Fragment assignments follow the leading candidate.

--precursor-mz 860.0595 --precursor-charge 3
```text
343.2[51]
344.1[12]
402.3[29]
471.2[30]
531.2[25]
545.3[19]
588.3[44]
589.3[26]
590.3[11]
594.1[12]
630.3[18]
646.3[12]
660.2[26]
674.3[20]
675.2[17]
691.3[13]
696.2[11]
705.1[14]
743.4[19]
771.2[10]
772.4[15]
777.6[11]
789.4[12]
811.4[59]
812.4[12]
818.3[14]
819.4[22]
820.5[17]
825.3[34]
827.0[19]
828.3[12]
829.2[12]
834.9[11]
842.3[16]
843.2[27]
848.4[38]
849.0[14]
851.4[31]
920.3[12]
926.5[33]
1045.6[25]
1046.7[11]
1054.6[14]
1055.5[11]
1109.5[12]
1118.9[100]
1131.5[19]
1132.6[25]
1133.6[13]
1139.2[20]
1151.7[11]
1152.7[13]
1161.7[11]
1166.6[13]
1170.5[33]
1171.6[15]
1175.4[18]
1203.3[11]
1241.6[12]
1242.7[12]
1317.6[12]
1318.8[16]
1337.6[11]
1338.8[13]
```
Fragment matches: 1118.9 [b18²⁺], 811.4 [y7], 343.2 [y3], 1170.5 [y10], 926.5 [y8], 471.2 [y4], 1045.6 [b17-H2O²⁺], 819.4 [b5], 827.0 [b13²⁺], 545.3 [b3-H2O], 1171.6 [y10 M+1], 705.1 [b11²⁺], 1054.6 [b17²⁺], 812.4 [y7 M+1], 1241.6 [y11], 1109.5 [b18-H2O²⁺], 1242.7 [y11 M+1], 1337.6 [b10], 1055.5 [y9]
Hits:
* [+229.1629]-ADFQQTSGSWADEDPDQQPAR | almost certain
Formula: C106[13C]4H161N30[15N]O41
Monoisotopic mass: 2577.1571 Da
Mass error: -0.2 ppm
Share of listed intensity explained: 39%
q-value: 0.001
Source protein: RRM domain-containing protein (PAPYR_2033, A0ABQ8UUN9)
Organism: Paratrimastix pyriformis
Measured neutral mass: 2577.157 Da
Cleavage: one end was not made by the enzyme

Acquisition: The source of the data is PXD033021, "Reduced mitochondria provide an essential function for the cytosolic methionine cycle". The sample was sourced from Paratrimastix pyriformis. Experimental condition: material: cells; tmt channels: differential centrifugation subcellular fractions (LOPIT). Proteins were digested with trypsin. The peptide ions were fragmented by CID; the mass spectrometer was Orbitrap Fusion. Fragments were measured at unit resolution, so match them within 0.5 m/z.